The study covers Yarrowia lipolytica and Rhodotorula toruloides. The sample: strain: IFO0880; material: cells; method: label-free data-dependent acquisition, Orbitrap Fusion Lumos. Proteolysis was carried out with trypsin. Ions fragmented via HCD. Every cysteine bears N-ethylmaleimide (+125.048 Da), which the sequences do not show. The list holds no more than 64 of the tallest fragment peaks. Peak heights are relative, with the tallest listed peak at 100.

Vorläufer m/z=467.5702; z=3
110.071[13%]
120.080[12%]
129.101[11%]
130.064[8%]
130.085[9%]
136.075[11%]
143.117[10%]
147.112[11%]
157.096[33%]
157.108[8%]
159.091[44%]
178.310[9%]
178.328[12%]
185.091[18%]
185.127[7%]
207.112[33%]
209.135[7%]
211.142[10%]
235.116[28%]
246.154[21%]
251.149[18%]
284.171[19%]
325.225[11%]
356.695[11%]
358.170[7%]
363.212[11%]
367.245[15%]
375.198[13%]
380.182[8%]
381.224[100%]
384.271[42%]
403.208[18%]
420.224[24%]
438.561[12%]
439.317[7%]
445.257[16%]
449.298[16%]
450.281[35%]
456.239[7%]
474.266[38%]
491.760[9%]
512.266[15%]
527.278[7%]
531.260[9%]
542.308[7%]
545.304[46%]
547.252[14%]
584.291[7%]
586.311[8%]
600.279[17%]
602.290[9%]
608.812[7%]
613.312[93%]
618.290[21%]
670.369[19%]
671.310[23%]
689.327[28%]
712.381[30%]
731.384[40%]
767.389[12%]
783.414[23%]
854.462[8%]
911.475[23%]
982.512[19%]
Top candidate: SPSFAGAAVTMPHK
Confidence: 0.99
Competing matches: n/a
Modifications: none | Chemical formula: C62H97N17O18S | Calculated monoisotopic mass: 1399.6918 Da | Precursor error: -2.2 ppm | Bond coverage: 12 of 13 | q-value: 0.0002 | Order taken from the database: S3-F4
Ion assignments: 147.112 = y(1)+ +K, 284.171 = y(2)+ +H, 381.224 = y(3)+ +P, 512.266 = y(4)+ +M, 613.312 = y(5)+ +T, 712.381 = y(6)+ +V, 356.695 = y(6)++, 783.414 = y(7)+ +A, 854.462 = y(8)+ +A, 911.475 = y(9)+ +G, 456.239 = y(9)++, 982.512 = y(10)+ +A, 491.760 = y(10)++, 608.812 = y(12)++ +SF, 438.561 = y(13)+++ +P, 185.091 = b(2)+ +SP, 547.252 = b(6)+, 618.290 = b(7)+ +A, 689.327 = b(8)+ +A, 129.101 = y(1)-H2O+, 130.085 = y(1)-NH3+, 363.212 = y(3)-H2O+, 600.279 = b(7)-H2O+, 671.310 = b(8)-H2O+, 157.096 = a(2)+, 110.071 = imm H, 120.080 = imm F
Probably mixed in: LHPPPQWAVEAR [z=3] - 246.154 = y(2)+, 251.149 = b(2)+, 375.198 = y(3)+, 445.257 = b(4)+, 474.266 = y(4)+, 542.308 = b(5)+, 545.304 = y(5)+, 670.369 = b(6)+, 731.384 = y(6)+